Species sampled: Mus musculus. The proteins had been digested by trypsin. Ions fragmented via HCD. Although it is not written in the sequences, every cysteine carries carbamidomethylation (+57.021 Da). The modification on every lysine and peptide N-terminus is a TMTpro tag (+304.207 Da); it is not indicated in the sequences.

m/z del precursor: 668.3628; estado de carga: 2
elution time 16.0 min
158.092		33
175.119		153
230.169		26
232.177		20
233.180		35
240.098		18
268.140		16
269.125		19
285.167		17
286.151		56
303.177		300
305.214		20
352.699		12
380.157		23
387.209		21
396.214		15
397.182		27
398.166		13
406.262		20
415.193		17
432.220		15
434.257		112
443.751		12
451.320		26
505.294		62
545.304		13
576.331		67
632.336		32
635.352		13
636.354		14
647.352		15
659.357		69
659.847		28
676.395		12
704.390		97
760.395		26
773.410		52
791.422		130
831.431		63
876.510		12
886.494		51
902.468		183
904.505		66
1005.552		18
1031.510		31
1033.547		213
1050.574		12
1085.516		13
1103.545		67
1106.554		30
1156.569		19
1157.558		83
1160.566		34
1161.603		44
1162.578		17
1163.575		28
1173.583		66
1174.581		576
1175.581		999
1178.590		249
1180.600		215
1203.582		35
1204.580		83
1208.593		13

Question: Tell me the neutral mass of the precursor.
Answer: Take the m/z, subtract 1.00728, multiply what remains by 2, and you get 1334.711 Da.

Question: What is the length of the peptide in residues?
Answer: 9 residues.

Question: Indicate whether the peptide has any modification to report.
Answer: No, there is none to report.

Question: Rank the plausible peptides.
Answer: EAAQSIEQR
Certainty: 99%
Close rivals: none found

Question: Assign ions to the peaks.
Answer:
- y2+, 303.177
- b7+, 1033.547
- y8+, 902.468
- y1+, 175.119
- b5+, 791.422
- b1+, 434.257
- b4+, 704.390
- parent-H2O++, 659.357
- b3+, 576.331
- b6+, 904.505
- y7+, 831.431
- b2+, 505.294
- y2-NH3+, 286.151
- b5-H2O+, 773.410
- b6-H2O+, 886.494
- b8+, 1161.603
- y1-NH3+, 158.092
- y5+, 632.336
- parent-NH3++, 659.847
- y6+, 760.395
- cleaved tag, 305.214
- a1+, 406.262
- a7+, 1005.552
- y2-H2O+, 285.167
- y3-NH3+, 415.193
- y3+, 432.220
- y4+, 545.304
- a4+, 676.395
- a6+, 876.510

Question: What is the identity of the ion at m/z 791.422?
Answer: Peak m/z 791.422 -> b5+: the first 5 residues (EAAQS), charge 1+.

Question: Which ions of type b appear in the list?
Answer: b1, b2, b3, b4, b5, b6, b7 and b8.